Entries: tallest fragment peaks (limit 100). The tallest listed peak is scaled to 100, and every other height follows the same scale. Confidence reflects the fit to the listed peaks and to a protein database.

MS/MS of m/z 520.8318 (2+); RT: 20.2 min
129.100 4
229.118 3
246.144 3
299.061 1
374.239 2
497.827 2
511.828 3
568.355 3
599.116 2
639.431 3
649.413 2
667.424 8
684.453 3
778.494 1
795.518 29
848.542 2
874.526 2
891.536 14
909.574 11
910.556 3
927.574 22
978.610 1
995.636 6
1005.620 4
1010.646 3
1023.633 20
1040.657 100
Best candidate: IARQVVKLN
Certainty: high, 85%
Competing matches: none
PTMs: none | Precursor mass error: -1.1 ppm | Intensity explained: 70% | Backbone bonds with an ion: 4 of 8 | Observed mass: 1039.649 Da
Peaks accounted for: 229.12 y2-NH3 | 246.14 y2 | 374.24 y3 | 511.83 precursor-H2O²⁺ | 568.36 b5 | 639.43 a6 | 649.41 b6-H2O | 667.42 b6 | 778.49 b7-NH3 | 795.52 b7 | 927.57 y8 | 1040.66 precursor

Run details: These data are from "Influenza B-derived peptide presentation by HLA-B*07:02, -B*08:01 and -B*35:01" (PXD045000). The sample was obtained from Homo sapiens. The sample: strain: C1R.B*07:02; material: B-lymphoblastoid cells; genotype: transfected with HLA-B*07:02; treatment: uninfected; extract: HLA class I peptides immunopurified with W6/32 antibody; fraction: pool 9. The workflow contained no protease digestion step. Tandem mass spectra were obtained on Q Exactive.